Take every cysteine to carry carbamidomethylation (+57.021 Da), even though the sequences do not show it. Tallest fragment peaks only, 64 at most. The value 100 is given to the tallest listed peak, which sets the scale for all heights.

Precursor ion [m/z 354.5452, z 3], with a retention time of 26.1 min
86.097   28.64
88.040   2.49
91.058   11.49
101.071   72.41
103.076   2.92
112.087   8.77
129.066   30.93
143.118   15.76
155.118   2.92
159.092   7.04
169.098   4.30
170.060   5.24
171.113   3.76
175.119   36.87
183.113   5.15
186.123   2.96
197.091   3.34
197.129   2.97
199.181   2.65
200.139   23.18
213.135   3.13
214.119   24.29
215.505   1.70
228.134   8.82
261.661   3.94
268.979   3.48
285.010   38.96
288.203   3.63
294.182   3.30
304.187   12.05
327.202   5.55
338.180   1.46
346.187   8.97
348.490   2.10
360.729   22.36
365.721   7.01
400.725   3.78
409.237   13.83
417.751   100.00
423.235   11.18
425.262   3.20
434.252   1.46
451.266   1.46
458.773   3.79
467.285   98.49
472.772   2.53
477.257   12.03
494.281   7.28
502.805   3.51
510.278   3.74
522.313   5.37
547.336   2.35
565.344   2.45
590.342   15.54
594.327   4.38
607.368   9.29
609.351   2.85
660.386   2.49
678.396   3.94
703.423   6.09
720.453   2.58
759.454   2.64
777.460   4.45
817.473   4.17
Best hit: GAVNIIYRR
ID confidence: very strong
Modifications: none
Chemical formula: C47H80N16O12
Error: -0.4 ppm
Cleavages seen: 7 of 8
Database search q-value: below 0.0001
Taxon: Frankia alni
Measured neutral mass: 1060.614 Da
Order taken from the database: Y7-R8
Labelled peaks:
86.097   28.64 <immonium L/I>
88.040   2.49 <n/a>
91.058   11.49 <n/a>
101.071   72.41 <a2>
103.076   2.92 <n/a>
112.087   8.77 <immonium R-NH3>
129.066   30.93 <b2>
143.118   15.76 <internal AV-CO>
155.118   2.92 <n/a>
159.092   7.04 <n/a>
169.098   4.30 <n/a>
170.060   5.24 <n/a>
171.113   3.76 <internal AV>
175.119   36.87 <y1>
183.113   5.15 <n/a>
186.123   2.96 <internal VN-CO>
197.091   3.34 <n/a>
197.129   2.97 <n/a>
199.181   2.65 <n/a>
200.139   23.18 <a3>
213.135   3.13 <n/a>
214.119   24.29 <internal VN>
215.505   1.70 <n/a>
228.134   8.82 <b3>
261.661   3.94 <n/a>
268.979   3.48 <n/a>
285.010   38.96 <n/a>
288.203   3.63 <n/a>
294.182   3.30 <n/a>
304.187   12.05 <y4++>
327.202   5.55 <internal VNI>
338.180   1.46 <n/a>
346.187   8.97 <n/a>
348.490   2.10 <n/a>
360.729   22.36 <y5++>
365.721   7.01 <n/a>
400.725   3.78 <n/a>
409.237   13.83 <y6-NH3++>
417.751   100.00 <y6++>
423.235   11.18 <n/a>
425.262   3.20 <n/a>
434.252   1.46 <n/a>
451.266   1.46 <n/a>
458.773   3.79 <y7-NH3++>
467.285   98.49 <y7++>
472.772   2.53 <n/a>
477.257   12.03 <y3-NH3>
494.281   7.28 <y3>
502.805   3.51 <y8++>
510.278   3.74 <n/a>
522.313   5.37 <n/a>
547.336   2.35 <n/a>
565.344   2.45 <n/a>
590.342   15.54 <y4-NH3>
594.327   4.38 <n/a>
607.368   9.29 <y4>
609.351   2.85 <n/a>
660.386   2.49 <n/a>
678.396   3.94 <n/a>
703.423   6.09 <y5-NH3>
720.453   2.58 <y5>
759.454   2.64 <n/a>
777.460   4.45 <n/a>
817.473   4.17 <y6-NH3>

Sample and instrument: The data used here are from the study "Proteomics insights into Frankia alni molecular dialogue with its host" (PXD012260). The analysed material came from Frankia alni ACN14a. Sample details: strain: ACN14a. enzyme=trypsin. Measured on Q Exactive.